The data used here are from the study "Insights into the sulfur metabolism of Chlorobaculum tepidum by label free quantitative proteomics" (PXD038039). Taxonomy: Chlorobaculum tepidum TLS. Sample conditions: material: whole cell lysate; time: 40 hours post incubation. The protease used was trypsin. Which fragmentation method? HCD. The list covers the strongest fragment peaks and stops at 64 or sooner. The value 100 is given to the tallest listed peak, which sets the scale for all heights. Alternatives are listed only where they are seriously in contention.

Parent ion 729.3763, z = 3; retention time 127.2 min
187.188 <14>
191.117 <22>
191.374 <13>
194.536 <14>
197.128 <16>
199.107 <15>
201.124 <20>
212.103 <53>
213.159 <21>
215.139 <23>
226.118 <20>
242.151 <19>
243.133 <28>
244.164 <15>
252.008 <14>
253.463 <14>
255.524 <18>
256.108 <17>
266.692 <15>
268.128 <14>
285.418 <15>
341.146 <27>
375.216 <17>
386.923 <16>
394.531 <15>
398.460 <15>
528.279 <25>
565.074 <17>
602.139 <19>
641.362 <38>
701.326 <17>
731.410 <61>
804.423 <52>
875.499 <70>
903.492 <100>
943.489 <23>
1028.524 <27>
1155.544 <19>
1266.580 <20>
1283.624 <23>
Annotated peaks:
244.164	y2
731.410	y6
943.489	y8
1283.624	y11
528.279	b4
641.362	b5
804.423	b6
903.492	b7
191.117	b3-18(2+)
875.499	a7
341.146	internal PNE
Likeliest peptide: RLEEIYVPNEPDPYNLPK [90%]
Modified residues: none; Error: +0.7 ppm; Intensity explained: 46%; Bonds covered: 7 of 17; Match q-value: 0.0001; Source protein: UvrABC system protein C (uvrC, Q8KBI0); Protein positions: 519-536; Protein's organism: Chlorobaculum tepidum; Neutral mass: 2185.107 Da; Order not shown by the fragments: R1-E4, P8-E10, P11-D12, P13-L16, P17-K18